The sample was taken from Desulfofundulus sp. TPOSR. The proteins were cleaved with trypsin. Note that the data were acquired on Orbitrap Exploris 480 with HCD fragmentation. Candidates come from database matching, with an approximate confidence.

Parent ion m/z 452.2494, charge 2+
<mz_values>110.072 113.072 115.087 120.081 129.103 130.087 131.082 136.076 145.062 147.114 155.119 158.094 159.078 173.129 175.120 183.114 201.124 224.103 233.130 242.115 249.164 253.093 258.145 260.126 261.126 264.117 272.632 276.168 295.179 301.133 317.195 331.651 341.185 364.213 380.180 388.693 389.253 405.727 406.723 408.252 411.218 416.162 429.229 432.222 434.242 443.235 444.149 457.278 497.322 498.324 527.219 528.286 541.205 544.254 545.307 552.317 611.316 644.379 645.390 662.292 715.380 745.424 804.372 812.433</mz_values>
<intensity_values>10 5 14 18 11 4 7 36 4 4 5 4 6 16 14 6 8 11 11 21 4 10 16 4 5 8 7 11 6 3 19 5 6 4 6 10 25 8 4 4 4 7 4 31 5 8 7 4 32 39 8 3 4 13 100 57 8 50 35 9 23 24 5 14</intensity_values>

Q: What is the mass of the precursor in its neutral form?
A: 902.484 Da, calculated as (m/z − 1.00728) × 2.

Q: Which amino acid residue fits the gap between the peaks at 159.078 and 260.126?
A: The separation is 101.048, consistent with threonine (T) at residue mass 101.048.

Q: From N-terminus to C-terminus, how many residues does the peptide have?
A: Residue count: 9.

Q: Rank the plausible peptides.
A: GTTVLDAAR 99%

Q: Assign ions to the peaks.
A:
545.307: y5
644.379: y6
432.222: y4
745.424: y7
242.115: b3-H2O
317.195: y3
175.120: y1
131.082: a2
159.078: b2
341.185: b4-H2O
364.213: y7-H2O 2+
260.126: b3
158.094: y1-NH3
528.286: y5-NH3

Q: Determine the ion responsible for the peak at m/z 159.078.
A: The identity of the m/z 159.078 peak is b2: the first 2 residues (GT), charge 1+.

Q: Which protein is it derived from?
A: Formate dehydrogenase (NADP) alpha subunit (SAMN02745219_03252, A0A1M6LVP3, Desulfofundulus thermosubterraneus), residues 18 to 26; it is shared, with other genes numbering 1.

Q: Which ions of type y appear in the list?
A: y1, y3, y4, y5, y6 and y7.